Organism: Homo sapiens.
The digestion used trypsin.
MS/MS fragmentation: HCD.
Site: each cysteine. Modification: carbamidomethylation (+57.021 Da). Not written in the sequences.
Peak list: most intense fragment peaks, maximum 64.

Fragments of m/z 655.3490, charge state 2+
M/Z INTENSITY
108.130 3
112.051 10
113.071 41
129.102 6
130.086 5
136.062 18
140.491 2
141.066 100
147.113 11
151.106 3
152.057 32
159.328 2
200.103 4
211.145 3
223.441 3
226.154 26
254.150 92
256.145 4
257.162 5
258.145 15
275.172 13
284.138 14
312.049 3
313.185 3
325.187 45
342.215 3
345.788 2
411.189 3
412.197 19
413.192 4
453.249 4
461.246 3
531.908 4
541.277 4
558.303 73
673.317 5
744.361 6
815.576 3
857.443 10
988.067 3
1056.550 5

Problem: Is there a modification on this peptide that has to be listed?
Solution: Yes (carbamylation on the N-terminus).

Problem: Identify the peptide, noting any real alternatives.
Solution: (carb)-PLAQLADPWQK
ID confidence: 99%

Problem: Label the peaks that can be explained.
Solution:
  113.071 a1
  129.102 y1-H2O
  130.086 y1-NH3
  141.066 b1
  147.113 y1
  200.103 int(AQ)
  226.154 a2
  254.150 b2
  256.145 int(PW-CO)
  257.162 y2-H2O
  258.145 y2-NH3
  275.172 y2
  284.138 int(PW)
  313.185 int(LAQ)
  325.187 b3
  412.197 int(PWQ)
  453.249 b4
  461.246 y3
  541.277 y4-NH3
  558.303 y4
  673.317 y5
  744.361 y6
  857.443 y7
  1056.550 y9

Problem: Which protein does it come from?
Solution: Ribosomal protein S6 kinase alpha-3 (RPS6KA3, P51812), residues 2 to 12.